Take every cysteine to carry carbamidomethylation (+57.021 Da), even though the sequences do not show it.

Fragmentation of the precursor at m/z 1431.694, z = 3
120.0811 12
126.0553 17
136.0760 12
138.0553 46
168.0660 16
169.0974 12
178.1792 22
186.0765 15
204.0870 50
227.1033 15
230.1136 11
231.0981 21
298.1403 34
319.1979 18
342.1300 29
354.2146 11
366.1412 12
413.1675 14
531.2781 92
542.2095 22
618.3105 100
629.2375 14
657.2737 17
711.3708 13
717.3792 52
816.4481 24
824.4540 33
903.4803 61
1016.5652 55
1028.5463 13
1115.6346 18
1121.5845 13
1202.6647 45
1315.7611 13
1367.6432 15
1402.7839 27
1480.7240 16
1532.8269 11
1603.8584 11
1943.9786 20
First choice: TQ(deam)EPAEPQKDELLGFTDQSFSPEDAESLSVLSVVSPDTAK (prob. 85%); or other (prob. 15%)
Matched intensity: 72% | Bonds covered: 16 of 39 | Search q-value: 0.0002 | Protein match: Microtubule-associated protein 1A (Map1a, Q9QYR6) | Measured neutral mass: 4292.060 Da
Peak annotations: 120.0811 -> imm F; 169.0974 -> int. PA; 227.1033 -> int. EP; 231.0981 -> b2; 298.1403 -> int. EPA; 319.1979 -> y3; 342.1300 -> b3-H2O; 354.2146 -> int. PQK; 413.1675 -> int. PEDA; 531.2781 -> y5; 542.2095 -> int. PEDAE; 618.3105 -> y6; 657.2737 -> b6; 711.3708 -> int. PQKDEL; 717.3792 -> y7; 816.4481 -> y8; 903.4803 -> y9; 1016.5652 -> y10; 1115.6346 -> y11; 1202.6647 -> y12; 1315.7611 -> y13; 1367.6432 -> b12; 1402.7839 -> y14; 1480.7240 -> b13; 1943.9786 -> y19

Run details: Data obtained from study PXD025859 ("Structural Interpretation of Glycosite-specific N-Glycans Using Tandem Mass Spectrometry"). Experimental condition: organism: Mus musculus; material: brain; treatment: sialidase. The protease used was trypsin. Spectra were acquired by HCD fragmentation; the instrument was Orbitrap Fusion Lumos.